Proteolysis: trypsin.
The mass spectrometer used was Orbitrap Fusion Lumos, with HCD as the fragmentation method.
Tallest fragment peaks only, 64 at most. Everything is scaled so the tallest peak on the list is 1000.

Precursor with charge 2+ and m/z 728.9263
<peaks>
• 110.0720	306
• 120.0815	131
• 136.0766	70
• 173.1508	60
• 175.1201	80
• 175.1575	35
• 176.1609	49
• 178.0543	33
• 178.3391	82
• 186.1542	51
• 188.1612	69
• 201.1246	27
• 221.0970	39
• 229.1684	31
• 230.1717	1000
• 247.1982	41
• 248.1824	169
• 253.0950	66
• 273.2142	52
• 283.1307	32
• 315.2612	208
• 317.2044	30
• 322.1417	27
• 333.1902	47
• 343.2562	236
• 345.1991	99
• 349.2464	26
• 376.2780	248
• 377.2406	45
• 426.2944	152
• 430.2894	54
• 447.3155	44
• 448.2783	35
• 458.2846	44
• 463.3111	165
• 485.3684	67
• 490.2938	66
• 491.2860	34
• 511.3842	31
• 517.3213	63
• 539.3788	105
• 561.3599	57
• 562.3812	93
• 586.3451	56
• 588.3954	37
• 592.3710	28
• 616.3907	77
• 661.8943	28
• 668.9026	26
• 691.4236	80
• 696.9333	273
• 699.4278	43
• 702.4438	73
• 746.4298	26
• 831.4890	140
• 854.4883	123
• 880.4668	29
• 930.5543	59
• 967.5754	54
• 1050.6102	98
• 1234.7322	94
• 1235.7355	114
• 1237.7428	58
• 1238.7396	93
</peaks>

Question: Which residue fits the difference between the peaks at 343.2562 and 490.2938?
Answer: They sit 147.0376 apart, and that matches methionine (M) with oxidation (residue mass 147.0354).

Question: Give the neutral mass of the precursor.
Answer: That works out to 1455.838 Da: (m/z − 1.00728) × 2.

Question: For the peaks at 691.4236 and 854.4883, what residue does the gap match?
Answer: The gap comes to 163.0647. The residue that fits is tyrosine (Y), residue mass 163.0633.

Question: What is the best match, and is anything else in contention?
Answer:
#1 (+229.16)-LM(+15.99)IYEVSK(+229.16), probability 99%

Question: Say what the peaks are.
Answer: tag ion at 230.1717, precursor-64^2+ at 696.9333, y1 at 376.2780, b1 at 343.2562, a1 at 315.2612, y2 at 463.3111, b2-64 at 426.2944, b5-64 at 831.4890, y5 at 854.4883, b3-64 at 539.3788, y7-64 at 1050.6102, y3 at 562.3812, y4 at 691.4236, b4-64 at 702.4438, Imm-Y at 136.0766, b2 at 490.2938, b6-64 at 930.5543, y6 at 967.5754

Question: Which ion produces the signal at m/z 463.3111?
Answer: m/z 463.3111 represents y2, namely the last 2 residues (SK), charge 1+.

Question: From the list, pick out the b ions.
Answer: b1 and b2.

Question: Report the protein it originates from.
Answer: Immunoglobulin lambda variable 2-8 (IGLV2-8, P01709, Homo sapiens), residues 67 to 74.

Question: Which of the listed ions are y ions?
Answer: y1, y2, y3, y4, y5 and y6.